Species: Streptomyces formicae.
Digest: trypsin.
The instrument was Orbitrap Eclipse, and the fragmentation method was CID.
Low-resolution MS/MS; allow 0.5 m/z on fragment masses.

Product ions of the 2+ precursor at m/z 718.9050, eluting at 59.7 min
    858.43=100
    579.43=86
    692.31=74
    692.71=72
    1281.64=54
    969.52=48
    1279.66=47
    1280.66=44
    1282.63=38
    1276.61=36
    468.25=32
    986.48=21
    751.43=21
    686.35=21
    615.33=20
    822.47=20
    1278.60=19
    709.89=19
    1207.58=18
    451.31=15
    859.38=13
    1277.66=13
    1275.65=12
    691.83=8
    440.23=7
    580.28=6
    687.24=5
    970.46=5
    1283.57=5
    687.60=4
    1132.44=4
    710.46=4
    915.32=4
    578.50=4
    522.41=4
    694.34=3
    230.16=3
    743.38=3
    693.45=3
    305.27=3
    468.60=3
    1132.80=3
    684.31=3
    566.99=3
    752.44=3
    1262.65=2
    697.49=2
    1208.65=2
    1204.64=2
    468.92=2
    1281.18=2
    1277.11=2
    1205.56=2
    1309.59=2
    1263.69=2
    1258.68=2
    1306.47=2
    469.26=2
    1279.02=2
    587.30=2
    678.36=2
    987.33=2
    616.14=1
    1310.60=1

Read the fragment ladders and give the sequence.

For precursor m/z 718.9050 and charge 2+: neutral mass 1435.795 Da.

Take water plus a proton (19.018) as the start and read the y series from the C-terminus:
y1 451.31: +432.29 = K(+304.21)
y2 522.41: +71.10 = A
y3 579.43: +57.02 = G
y4 694.34: +114.91 = D
y5 751.43: +57.09 = G
y6 822.47: +71.04 = A
y7 969.52: +147.05 = F
Going from the last y ion to the whole peptide (MH+): 467.28 = Y with the terminal +304.21

b series (read from the N-terminus; start 1.007, a proton):
b1 468.25: +467.24 = Y with the terminal +304.21
b2 615.33: +147.08 = F
b3 686.35: +71.02 = A
b4 743.38: +57.03 = G
b5 858.43: +115.05 = D
b6 915.32: +56.89 = G
b7 986.48: +71.16 = A
From the final b ion to the full peptide (MH+, water subtracted): 432.31 = K(+304.21)

Result: [TMTpro]-YFAGDGAK[TMTpro], 1435.796 Da (calculated).

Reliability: 0.99
Fragment annotation: a1 (440.23); y1 (451.31); b1 (468.25); y2 (522.41); y3 (579.43); y3+i (580.28); a2 (587.30); b2 (615.33); b2+i (616.14); b3 (686.35); b3+i (687.24); y4 (694.34); p-18(2+) (709.89); b4 (743.38); y5 (751.43); y5+i (752.44); y6 (822.47); b5 (858.43); b5+i (859.38); b6 (915.32); y7 (969.52); y7+i (970.46); b7 (986.48); b7+i (987.33)